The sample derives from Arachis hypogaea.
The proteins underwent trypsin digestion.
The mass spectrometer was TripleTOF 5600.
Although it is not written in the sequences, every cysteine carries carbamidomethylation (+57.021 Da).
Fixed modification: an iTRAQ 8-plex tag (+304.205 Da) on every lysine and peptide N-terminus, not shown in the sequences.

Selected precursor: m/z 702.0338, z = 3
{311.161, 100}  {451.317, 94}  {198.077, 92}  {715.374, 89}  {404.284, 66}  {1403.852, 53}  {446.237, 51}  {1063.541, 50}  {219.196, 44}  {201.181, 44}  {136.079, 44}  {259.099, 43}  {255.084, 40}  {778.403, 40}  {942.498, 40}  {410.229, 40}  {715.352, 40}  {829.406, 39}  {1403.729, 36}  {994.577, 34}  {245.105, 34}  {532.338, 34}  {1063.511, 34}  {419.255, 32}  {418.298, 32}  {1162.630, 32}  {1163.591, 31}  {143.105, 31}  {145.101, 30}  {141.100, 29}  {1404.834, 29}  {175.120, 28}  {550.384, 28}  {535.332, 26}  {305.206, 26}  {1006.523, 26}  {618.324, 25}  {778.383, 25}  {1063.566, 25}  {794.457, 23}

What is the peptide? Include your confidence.
VMQDIDGVLNPATPSSR [very strong]

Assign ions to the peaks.
| m/z | ion |
|---|---|
| 175.12 | y1 |
| 446.24 | y4 |
| 618.32 | y6 |
| 715.37 | y7 |
| 829.41 | y8 |
| 942.50 | y9 |
| 404.28 | b1 |
| 778.40 | b4 |
| 1006.52 | b6 |
| 1063.54 | b7 |
| 1162.63 | b8 |

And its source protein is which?
SEC7 domain-containing protein (Ahy_B04g071711, A0A444ZLF4), residues 261 to 277; number of other genes with the same peptide: 1.

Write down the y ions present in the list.
y1, y4, y6, y7, y8 and y9.